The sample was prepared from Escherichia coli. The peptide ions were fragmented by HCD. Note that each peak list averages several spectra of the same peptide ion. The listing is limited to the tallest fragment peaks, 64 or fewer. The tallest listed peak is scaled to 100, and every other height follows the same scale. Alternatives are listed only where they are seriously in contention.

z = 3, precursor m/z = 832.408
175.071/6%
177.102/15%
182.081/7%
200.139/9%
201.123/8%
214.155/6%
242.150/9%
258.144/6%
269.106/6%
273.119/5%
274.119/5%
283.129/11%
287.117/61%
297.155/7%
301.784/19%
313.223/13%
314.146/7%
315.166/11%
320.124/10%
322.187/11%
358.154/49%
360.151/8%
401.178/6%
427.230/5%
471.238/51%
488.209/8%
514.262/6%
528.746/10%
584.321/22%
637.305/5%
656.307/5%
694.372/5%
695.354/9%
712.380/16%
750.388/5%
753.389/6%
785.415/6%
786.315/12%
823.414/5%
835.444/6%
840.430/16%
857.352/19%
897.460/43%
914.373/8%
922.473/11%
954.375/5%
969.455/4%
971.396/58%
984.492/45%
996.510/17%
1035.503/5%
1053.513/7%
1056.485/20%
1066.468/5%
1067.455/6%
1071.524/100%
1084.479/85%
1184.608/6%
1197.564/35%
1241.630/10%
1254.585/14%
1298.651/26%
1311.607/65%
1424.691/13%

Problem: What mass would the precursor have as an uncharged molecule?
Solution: It comes to 2494.202 Da, via (m/z − 1.00728) × 3.

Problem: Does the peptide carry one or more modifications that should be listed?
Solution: No, nothing to report.

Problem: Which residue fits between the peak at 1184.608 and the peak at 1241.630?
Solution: Gap 57.022: glycine (G), residue mass 57.021.

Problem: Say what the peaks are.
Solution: {"int(SS)": 175.071, "int(IS)": 201.123, "int(QI-CO)": 214.155, "int(QI)": 242.150, "int(GIS)": 258.144, "y2-H2O": 269.106, "int(SGQ)": 273.119, "y2": 287.117, "int(GQQ)": 314.146, "int(GGIS)": 315.166, "b3": 320.124, "int(IAH)": 322.187, "y3": 358.154, "int(SSGQ)": 360.151, "int(SGQQ)": 401.178, "int(GQQI)": 427.230, "y4": 471.238, "y5": 584.321, "b14++": 656.307, "y6-NH3": 695.354, "y6": 712.380, "b7": 786.315, "y7-NH3": 823.414, "b8": 857.352, "y8": 897.460, "b9": 914.373, "b10-NH3": 954.375, "b10": 971.396, "y9": 984.492, "y10-H2O": 1053.513, "a11": 1056.485, "b11-H2O": 1066.468, "b11-NH3": 1067.455, "y10": 1071.524, "b11": 1084.479, "y11": 1184.608, "b12": 1197.564, "y12": 1241.630, "b13": 1254.585, "y13": 1298.651, "b14": 1311.607, "b15": 1424.691}

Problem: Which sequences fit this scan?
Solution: DGFQSNHAGGILGGISSGQQIIAHM (99%)

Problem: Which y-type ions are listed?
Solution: y2, y3, y4, y5, y6, y8, y9, y10, y11, y12 and y13.

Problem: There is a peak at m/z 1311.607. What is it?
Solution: m/z 1311.607 is assigned as b14, that is, the first 14 residues (DGFQSNHAGGILGG), charge 1+.

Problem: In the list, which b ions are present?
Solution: b3, b7, b8, b9, b10, b11, b12, b13, b14 and b15.

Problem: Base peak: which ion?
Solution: The ion y10 accounts for m/z 1071.524: the last 10 residues (SSGQQIIAHM), charge 1+.